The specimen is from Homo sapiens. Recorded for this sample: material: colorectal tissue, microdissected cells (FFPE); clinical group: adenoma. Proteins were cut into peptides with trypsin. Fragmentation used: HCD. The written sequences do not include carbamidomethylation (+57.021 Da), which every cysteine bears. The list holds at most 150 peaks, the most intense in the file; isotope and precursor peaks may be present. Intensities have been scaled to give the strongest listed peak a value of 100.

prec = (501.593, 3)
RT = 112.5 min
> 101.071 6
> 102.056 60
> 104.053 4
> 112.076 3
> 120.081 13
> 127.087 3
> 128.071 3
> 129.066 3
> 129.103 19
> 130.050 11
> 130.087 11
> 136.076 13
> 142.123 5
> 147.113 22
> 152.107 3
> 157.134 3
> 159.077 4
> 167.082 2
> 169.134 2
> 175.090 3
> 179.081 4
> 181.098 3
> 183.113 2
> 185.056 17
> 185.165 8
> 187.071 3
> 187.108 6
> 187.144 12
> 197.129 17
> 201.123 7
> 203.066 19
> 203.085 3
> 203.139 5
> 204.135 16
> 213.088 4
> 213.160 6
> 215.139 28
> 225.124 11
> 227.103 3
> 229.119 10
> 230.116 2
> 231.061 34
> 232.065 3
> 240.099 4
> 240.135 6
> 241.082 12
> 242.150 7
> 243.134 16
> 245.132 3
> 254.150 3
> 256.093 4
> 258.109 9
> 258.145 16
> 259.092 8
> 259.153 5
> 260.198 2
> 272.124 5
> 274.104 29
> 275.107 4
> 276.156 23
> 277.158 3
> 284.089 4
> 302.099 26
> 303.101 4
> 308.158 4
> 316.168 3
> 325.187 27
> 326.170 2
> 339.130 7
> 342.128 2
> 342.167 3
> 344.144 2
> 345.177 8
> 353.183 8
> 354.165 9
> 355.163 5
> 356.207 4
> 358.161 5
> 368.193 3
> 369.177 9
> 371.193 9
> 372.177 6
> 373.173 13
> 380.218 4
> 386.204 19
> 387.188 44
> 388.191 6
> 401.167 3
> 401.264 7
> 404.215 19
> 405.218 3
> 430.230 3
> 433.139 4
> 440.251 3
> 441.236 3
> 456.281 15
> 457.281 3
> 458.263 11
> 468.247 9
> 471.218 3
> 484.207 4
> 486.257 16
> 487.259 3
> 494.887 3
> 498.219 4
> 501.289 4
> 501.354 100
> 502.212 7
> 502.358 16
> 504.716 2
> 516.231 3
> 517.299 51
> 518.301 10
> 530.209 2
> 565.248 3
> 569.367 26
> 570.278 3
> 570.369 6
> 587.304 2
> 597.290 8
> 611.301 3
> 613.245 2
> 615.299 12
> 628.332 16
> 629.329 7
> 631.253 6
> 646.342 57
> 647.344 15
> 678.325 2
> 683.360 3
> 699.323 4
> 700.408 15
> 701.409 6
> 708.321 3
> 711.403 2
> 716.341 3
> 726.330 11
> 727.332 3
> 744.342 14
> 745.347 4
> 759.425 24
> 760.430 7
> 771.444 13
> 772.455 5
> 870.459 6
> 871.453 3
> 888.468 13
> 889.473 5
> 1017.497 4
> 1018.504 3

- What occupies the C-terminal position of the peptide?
  The residue is lysine (K).

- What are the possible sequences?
  LTGDVEELEIQEK
Confidence: 0.99
Competing matches: nothing close

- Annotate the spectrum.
  imm. Q at 101.071 | imm. E at 102.056 | y1-H2O+ at 129.103 | y1-NH3+ at 130.087 | y1+ at 147.113 | int. TG at 159.077 | a2+ at 187.144 | b2-H2O+ at 197.129 | int. VE-CO at 201.123 | b2+ at 215.139 | int. EL-H2O at 225.124 | int. VE at 229.119 | int. QE-CO at 230.116 | int. QE-H2O at 240.099 | int. EE-H2O at 241.082 | int. IQ at 242.150 | int. EL at 243.134 | b3-H2O+ at 254.150 | int. TGD-H2O at 256.093 | int. QE at 258.109 | y2-H2O+ at 258.145 | int. EE at 259.092 | y4++ at 259.153 | int. GDV at 272.124 | int. TGD at 274.104 | int. TGD M+1 at 275.107 | y2+ at 276.156 | y2+ M+1 at 277.158 | int. DVE at 344.144 | int. EIQ-H2O at 353.183 | int. EEL-H2O at 354.165 | int. VEE at 358.161 | b4-H2O+ at 369.177 | int. EIQ at 371.193 | int. EEL at 372.177 | int. TGDV at 373.173 | y6++ at 380.218 | y3-H2O+ at 386.204 | b4+ at 387.188 | b4+ M+1 at 388.191 | int. GDVE at 401.167 | y3+ at 404.215 | y3+ M+1 at 405.218 | a5+ at 458.263 | b5-H2O+ at 468.247 | b5+ at 486.257 | b5+ M+1 at 487.259 | y4+ at 517.299 | y4+ M+1 at 518.301 | a6+ at 587.304 | b6-H2O+ at 597.290 | b6+ at 615.299 | y5-H2O+ at 628.332 | y5+ at 646.342 | y5+ M+1 at 647.344 | b7-H2O+ at 726.330 | b7-H2O+ M+1 at 727.332 | b7+ at 744.342 | b7+ M+1 at 745.347 | y6+ at 759.425 | y6+ M+1 at 760.430 | y7-H2O+ at 870.459 | y7+ at 888.468 | y7+ M+1 at 889.473

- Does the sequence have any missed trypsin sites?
  Zero.

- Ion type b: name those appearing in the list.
  b2, b4, b5, b6 and b7.

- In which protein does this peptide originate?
  Cleavage and polyadenylation specificity factor subunit 3 (CPSF3, Q9UKF6), residues 533 to 545.

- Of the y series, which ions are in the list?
  y1, y2, y3, y4, y5, y6 and y7.